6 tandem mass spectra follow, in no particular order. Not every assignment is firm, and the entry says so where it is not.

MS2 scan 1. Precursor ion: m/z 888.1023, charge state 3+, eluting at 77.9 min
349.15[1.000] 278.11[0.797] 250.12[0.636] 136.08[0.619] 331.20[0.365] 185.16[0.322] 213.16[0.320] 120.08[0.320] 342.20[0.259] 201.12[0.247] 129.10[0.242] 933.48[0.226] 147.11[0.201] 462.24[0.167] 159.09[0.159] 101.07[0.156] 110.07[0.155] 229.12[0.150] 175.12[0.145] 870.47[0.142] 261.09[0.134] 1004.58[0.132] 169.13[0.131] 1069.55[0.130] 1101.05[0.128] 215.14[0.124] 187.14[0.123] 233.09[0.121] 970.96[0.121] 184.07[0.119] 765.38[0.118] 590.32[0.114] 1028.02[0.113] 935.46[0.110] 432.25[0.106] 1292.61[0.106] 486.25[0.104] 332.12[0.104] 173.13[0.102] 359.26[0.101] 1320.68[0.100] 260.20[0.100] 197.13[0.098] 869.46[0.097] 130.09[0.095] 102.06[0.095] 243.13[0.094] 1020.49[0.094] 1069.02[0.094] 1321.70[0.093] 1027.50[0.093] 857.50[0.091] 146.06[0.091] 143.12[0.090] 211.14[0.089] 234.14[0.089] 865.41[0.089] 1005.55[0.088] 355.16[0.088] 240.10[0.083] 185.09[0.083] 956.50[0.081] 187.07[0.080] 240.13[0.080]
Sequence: NYALFIGDTVLVGEQSPASVM[Oxidation]TPSK with a sodium ion in place of a proton (+21.982 Da); the site is not settled
Probability: 0.90
Matched peaks:
147.11	y1
234.14	y2
331.20	y3
432.25	y4
765.38	y7
933.48	y9
1020.49	y10
970.96	y19²⁺
1027.50	y20²⁺
1101.05	y21²⁺
278.11	b2
349.15	b3
462.24	b4
129.10	y1-H2O
130.09	y1-NH3
1292.61	y13-CH4SO
261.09	b2-NH3
332.12	b3-NH3
250.12	a2
173.13	internal TV-CO
185.09	internal SP
185.16	internal VL-CO
201.12	internal TV
213.16	internal VL
101.07	imm Q
120.08	imm F
136.08	imm Y

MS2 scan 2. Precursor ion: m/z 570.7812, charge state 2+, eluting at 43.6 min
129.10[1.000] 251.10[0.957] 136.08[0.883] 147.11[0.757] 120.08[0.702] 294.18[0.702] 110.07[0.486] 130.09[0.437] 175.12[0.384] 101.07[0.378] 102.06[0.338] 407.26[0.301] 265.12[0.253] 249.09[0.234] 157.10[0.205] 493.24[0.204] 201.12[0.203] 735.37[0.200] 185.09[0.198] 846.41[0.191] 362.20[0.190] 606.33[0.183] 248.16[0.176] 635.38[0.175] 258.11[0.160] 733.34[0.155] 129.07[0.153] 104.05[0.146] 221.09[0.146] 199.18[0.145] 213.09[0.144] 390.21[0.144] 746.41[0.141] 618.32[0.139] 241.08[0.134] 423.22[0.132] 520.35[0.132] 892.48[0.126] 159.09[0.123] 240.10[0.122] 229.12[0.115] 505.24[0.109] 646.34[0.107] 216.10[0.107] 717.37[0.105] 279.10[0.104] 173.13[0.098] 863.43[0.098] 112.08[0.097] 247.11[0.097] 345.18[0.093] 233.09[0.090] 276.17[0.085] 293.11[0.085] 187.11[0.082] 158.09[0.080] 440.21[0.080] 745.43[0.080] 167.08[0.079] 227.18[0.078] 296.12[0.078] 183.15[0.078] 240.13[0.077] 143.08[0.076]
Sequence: M[Oxidation]TEQN[Deamidated]IIFK
Probability: 0.99
Precursor error: -4.7 ppm | Residues the ladder does not order: M1-T2, E3-Q4
Matched peaks:
147.11	y1
294.18	y2
407.26	y3
520.35	y4
635.38	y5
892.48	y7
249.09	b2
129.10	y1-H2O
130.09	y1-NH3
276.17	y2-H2O
746.41	y6-NH3
185.09	b2-CH4SO
221.09	a2
101.07	imm Q
102.06	imm E
104.05	imm M
120.08	imm F

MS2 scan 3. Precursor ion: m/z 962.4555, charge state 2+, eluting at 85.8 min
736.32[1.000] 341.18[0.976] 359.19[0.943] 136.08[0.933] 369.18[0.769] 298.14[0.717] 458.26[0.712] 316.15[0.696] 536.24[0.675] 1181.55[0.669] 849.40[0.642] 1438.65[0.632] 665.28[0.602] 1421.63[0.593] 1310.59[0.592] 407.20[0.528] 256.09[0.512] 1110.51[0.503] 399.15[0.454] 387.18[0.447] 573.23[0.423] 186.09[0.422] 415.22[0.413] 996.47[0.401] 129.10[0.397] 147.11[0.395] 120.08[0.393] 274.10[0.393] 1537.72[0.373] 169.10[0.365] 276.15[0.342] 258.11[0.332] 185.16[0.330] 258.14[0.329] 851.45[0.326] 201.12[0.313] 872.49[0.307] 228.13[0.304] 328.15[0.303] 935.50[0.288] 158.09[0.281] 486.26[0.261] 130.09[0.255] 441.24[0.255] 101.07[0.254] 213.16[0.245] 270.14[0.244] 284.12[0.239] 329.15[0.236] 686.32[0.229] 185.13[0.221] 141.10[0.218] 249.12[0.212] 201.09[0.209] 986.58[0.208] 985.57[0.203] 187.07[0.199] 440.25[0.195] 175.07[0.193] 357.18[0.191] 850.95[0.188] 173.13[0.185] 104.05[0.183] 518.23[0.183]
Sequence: AN[Deamidated]SLVQEANFLAEEMEK
Probability: 0.95
Precursor error: +1.7 ppm | Residues the ladder does not order: A1-N2
Matched peaks:
147.11	y1
276.15	y2
407.20	y3
536.24	y4
665.28	y5
736.32	y6
849.40	y7
996.47	y8
1110.51	y9
1181.55	y10
1310.59	y11
1438.65	y12
1537.72	y13
187.07	b2
274.10	b3
387.18	b4
486.26	b5
129.10	y1-H2O
130.09	y1-NH3
258.14	y2-H2O
518.23	y4-H2O
1421.63	y12-NH3
256.09	b3-H2O
369.18	b4-H2O
359.19	a4
458.26	a5
158.09	internal AN-CO
173.13	internal SL-CO
185.13	internal LA
185.16	internal LV-CO
186.09	internal AN
201.09	internal EA
201.12	internal SL
213.16	internal LV
228.13	internal VQ
258.11	internal QE
298.14	internal N[Deamidated]SL-H2O
316.15	internal N[Deamidated]SL
329.15	internal QEA
357.18	internal VQE
415.22	internal N[Deamidated]SLV
101.07	imm Q
104.05	imm M
120.08	imm F

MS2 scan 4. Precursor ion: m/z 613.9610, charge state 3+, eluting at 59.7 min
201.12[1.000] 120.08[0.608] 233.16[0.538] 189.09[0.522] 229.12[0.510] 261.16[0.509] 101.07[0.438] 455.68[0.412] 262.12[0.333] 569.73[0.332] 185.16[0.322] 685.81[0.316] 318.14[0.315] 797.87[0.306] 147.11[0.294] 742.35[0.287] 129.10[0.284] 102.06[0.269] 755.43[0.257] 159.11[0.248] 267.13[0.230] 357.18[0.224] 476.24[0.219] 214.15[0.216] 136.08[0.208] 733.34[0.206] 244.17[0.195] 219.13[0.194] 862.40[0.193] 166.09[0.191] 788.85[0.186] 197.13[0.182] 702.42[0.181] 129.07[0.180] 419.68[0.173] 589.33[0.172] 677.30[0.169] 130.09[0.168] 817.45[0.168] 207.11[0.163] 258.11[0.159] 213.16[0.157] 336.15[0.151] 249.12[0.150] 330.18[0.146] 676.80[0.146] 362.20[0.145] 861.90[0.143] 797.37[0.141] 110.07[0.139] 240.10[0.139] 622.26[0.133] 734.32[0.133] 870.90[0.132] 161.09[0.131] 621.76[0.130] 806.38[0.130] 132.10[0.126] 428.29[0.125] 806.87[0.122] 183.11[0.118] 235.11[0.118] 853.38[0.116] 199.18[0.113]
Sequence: VEQISAEDIDLINSQK with a calcium ion in place of two protons (+37.947 Da) (unlocalised)
Probability: 0.90
Matched peaks:
147.11	y1
362.20	y3
476.24	y4
589.33	y5
702.42	y6
817.45	y7
685.81	y12²⁺
742.35	y13²⁺
806.38	y14²⁺
870.90	y15²⁺
229.12	b2
357.18	b3
129.10	y1-H2O
130.09	y1-NH3
676.80	y12-H2O²⁺
677.30	y12-NH3²⁺
733.34	y13-H2O²⁺
797.37	y14-H2O²⁺
797.87	y14-NH3²⁺
861.90	y15-H2O²⁺
862.40	y15-NH3²⁺
201.12	a2
101.07	imm Q
102.06	imm E

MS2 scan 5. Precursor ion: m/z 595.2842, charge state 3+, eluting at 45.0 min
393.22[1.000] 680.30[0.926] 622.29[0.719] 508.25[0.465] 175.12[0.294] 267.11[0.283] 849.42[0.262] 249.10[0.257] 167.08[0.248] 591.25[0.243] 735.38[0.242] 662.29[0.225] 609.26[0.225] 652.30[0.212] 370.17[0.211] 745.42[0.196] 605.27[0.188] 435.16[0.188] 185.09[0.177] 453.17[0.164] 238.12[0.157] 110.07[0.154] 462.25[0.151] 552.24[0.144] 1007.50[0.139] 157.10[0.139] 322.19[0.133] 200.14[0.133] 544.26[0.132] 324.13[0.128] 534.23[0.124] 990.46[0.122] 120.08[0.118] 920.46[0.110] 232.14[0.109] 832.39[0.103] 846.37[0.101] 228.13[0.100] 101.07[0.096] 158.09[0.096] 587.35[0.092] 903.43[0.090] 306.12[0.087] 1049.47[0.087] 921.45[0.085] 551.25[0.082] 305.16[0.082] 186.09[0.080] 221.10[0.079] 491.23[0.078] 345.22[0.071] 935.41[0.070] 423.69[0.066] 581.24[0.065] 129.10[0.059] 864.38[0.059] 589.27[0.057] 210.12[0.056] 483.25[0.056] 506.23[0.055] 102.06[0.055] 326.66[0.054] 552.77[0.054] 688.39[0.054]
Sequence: EHGEVGAPSANLNN[Deamidated]AFR
Probability: 0.99
Precursor error: +1.3 ppm | Residues the ladder does not order: E1-H2
Matched peaks:
175.12	y1
322.19	y2
393.22	y3
508.25	y4
622.29	y5
735.38	y6
849.42	y7
920.46	y8
1007.50	y9
552.77	y10²⁺
267.11	b2
324.13	b3
453.17	b4
552.24	b5
609.26	b6
680.30	b7
864.38	b9
935.41	b10
1049.47	b11
158.09	y1-NH3
305.16	y2-NH3
491.23	y4-NH3
605.27	y5-NH3
832.39	y7-NH3
903.43	y8-NH3
990.46	y9-NH3
544.26	y10-NH3²⁺
249.10	b2-H2O
306.12	b3-H2O
435.16	b4-H2O
534.23	b5-H2O
591.25	b6-H2O
662.29	b7-H2O
846.37	b9-H2O
423.69	b9-H2O²⁺
102.06	a1
652.30	a7
589.27	precursor-H2O³⁺
129.10	internal VG-CO
157.10	internal VG
167.08	internal PS-H2O
185.09	internal PS
186.09	internal AN
200.14	internal NL-CO
228.13	internal NL
370.17	internal PSAN
483.25	internal PSANL
110.07	imm H
120.08	imm F

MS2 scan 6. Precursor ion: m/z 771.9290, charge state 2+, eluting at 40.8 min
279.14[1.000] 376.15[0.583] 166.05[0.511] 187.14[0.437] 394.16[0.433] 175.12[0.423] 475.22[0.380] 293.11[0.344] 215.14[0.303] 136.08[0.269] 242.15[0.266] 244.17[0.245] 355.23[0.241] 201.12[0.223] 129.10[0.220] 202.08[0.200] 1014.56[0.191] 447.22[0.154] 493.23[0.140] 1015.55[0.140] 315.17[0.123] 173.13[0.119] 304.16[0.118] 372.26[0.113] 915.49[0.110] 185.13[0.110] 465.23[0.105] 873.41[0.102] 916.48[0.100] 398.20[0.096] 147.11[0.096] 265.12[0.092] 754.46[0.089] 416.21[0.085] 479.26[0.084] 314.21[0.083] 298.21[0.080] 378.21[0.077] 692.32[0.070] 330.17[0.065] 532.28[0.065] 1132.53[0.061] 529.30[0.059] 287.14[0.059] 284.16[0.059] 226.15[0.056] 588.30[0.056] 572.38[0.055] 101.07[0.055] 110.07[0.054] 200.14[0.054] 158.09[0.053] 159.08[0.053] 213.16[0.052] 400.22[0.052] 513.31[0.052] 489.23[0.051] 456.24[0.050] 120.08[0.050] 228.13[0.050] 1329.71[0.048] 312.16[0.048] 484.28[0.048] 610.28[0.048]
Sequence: TLSNIVNNN[Deamidated]SIKPK
Probability: 0.35
Lower-ranked matches: TLSNIVN[Deamidated]NNSIKPK (confidence 0.35); TLSNIVNN[Deamidated]NSIKPK (confidence 0.30)
Matched peaks, taking the likeliest candidate:
147.11	y1
244.17	y2
372.26	y3
572.38	y5
915.49	y8
1014.56	y9
215.14	b2
416.21	b4
529.30	b5
129.10	y1-H2O
226.15	y2-H2O
355.23	y3-NH3
284.16	b3-H2O
398.20	b4-H2O
187.14	a2
315.17	internal LSN

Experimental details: This sample is of Drosophila melanogaster origin. Proteolysis: trypsin. MS2 spectra: HCD, acquired on Q Exactive.